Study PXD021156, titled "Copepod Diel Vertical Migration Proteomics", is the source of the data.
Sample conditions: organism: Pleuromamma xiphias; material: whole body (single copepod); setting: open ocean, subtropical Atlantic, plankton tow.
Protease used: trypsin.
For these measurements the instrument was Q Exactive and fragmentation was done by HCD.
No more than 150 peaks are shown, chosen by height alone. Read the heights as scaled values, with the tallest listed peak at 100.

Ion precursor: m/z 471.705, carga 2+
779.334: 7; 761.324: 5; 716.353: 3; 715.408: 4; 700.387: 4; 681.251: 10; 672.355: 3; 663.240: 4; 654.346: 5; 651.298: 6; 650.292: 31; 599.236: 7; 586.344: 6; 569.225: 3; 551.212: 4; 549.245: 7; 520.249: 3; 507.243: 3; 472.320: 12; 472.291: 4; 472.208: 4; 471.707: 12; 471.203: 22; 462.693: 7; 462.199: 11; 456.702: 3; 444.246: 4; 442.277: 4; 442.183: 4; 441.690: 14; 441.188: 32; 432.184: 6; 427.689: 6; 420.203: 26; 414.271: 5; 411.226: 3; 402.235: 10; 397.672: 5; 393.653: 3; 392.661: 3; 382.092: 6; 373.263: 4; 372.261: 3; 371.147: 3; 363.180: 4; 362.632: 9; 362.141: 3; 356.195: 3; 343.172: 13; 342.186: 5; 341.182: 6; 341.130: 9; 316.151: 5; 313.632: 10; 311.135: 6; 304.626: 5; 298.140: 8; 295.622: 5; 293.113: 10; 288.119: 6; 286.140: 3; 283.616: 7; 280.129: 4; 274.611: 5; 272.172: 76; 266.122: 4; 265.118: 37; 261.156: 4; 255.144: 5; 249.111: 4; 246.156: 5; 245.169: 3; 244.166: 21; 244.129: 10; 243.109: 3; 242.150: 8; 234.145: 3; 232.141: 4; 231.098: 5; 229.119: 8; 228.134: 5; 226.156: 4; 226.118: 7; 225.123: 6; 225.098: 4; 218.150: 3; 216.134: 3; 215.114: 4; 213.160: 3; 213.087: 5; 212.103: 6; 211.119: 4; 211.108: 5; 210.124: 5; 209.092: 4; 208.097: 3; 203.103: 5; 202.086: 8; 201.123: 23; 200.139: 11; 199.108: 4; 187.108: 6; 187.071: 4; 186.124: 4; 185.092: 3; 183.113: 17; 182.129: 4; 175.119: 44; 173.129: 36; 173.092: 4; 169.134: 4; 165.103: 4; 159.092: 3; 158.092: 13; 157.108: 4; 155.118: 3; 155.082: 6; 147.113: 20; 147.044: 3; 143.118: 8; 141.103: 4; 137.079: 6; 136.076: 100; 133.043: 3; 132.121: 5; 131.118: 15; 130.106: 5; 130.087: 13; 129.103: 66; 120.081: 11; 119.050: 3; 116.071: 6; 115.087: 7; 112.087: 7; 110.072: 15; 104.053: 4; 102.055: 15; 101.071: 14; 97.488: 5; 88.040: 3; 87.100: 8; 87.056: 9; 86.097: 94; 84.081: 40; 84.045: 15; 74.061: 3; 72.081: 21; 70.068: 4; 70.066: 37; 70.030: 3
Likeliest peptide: YETEGMGR
Assignment confidence: near certain
Chemical formula: C38H59N11O15S; Intensity explained: 24%; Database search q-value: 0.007; Neutral mass: 941.395 Da; Residues whose order the peaks leave open: none
Peak annotations:
m/z 74.061: T immonium
m/z 84.045: E-H2O immonium
m/z 102.055: E immonium
m/z 104.053: M immonium
m/z 112.087: R-NH3 immonium
m/z 136.076: Y immonium
m/z 137.079: Y immonium M+1
m/z 157.108: y1-H2O
m/z 158.092: y1-NH3
m/z 175.119: y1
m/z 215.114: y2-NH3
m/z 232.141: y2
m/z 265.118: a2
m/z 266.122: a2 M+1
m/z 288.119: internal TEG
m/z 293.113: b2
m/z 363.180: y3
m/z 420.203: y4
m/z 462.693: p-H2O++
m/z 549.245: y5
m/z 650.292: y6
m/z 651.298: y6 M+1
m/z 761.324: y7-H2O
m/z 779.334: y7